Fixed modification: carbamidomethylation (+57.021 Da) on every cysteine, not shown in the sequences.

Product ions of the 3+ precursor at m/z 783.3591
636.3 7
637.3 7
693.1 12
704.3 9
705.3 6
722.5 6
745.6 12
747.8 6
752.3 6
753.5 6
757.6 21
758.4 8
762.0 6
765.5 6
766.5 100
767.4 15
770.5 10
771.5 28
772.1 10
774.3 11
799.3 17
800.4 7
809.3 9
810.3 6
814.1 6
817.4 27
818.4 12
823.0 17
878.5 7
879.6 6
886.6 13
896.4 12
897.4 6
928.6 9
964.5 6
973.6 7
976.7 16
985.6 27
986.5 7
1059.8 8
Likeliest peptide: SGSFPDLIFCSLQSGDGNSFGR
Certainty: good
Modified residues: only the fixed ones
Calculated mass: 2347.0539 Da
Precursor error: +0.7 ppm
Bond coverage: 6 of 21
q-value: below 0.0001
Order taken from the database: S1-L7, C10-Q13, D16-R22
Labelled peaks: y(13)^2+ at 693.1, b(7) at 704.3, y(7) at 752.3, y(14)^2+ at 766.5, b(14)^2+ at 770.5, b(8)-H2O or b(15)^2+ at 799.3, y(8) at 809.3, y(8) isotope at 810.3, b(8) at 817.4, b(8) isotope at 818.4, y(15)^2+ at 823.0, y(9) at 896.4, y(9) isotope at 897.4, b(9) at 964.5, b(19)-H2O^2+ or y(18)-H2O^2+ at 976.7, y(18)^2+ or b(19)^2+ at 985.6

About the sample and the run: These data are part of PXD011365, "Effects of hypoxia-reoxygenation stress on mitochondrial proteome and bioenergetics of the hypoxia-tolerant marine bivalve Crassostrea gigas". The specimen is from Magallana gigas. Conditions of this sample: material: gill mitochondria; extract: phosphoprotein-enriched mitochondrial proteins. The proteins underwent trypsin digestion. MS2 resolution: low (0.5 m/z tolerance).